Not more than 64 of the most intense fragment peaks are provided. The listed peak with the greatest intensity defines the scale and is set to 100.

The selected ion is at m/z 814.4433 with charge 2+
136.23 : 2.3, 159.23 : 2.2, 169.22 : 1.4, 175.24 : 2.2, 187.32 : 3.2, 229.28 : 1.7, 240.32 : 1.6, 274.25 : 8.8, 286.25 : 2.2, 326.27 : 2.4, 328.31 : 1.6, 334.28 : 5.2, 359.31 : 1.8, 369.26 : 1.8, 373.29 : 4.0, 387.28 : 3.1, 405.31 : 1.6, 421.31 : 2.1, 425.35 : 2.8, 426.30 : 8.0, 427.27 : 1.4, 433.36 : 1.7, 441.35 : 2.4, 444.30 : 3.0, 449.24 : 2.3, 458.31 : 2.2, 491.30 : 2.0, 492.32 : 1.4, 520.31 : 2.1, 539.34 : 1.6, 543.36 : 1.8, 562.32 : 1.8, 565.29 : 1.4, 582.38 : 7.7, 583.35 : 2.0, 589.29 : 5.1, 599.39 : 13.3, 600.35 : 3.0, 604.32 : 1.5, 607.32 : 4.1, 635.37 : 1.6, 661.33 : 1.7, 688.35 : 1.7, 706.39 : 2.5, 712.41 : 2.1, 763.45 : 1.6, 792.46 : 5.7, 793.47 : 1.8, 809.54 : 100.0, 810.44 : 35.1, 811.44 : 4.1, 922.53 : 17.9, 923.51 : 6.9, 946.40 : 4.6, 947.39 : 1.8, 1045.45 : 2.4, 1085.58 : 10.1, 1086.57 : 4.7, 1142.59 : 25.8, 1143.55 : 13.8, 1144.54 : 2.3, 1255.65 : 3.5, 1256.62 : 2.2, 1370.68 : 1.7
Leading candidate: VSADLGYIPLPNNVR - 0.99
Precursor mass error: -0.6 ppm | Source protein: Phosphate-binding protein (Tery_3534, Q10YQ2) | Protein positions: 328-342 | Taxon: Trichodesmium erythraeum
Labelled peaks: 175.24 y1 | 274.25 y2 | 599.39 y5 | 712.41 y6 | 809.54 y7 | 922.53 y8 | 1085.58 y9 | 1142.59 y10 | 1255.65 y11 | 187.32 b2 | 373.29 b4 | 706.39 b7 | 582.38 y5-NH3 | 792.46 y7-NH3 | 159.23 a2 | 458.31 a5 | 136.23 imm Y | 583.35 y5-NH3 13C | 600.35 y5 13C | 793.47 y7-NH3 13C | 810.44 y7 13C | 923.51 y8 13C | 1086.57 y9 13C | 1143.55 y10 13C | 1256.62 y11 13C

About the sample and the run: Species of origin: Trichodesmium erythraeum IMS101. Sample conditions: strain: IMS101. Cleaved with trypsin. Measurements were performed with Orbitrap Fusion as the instrument. The fragment scans are low resolution (about ±0.5 m/z).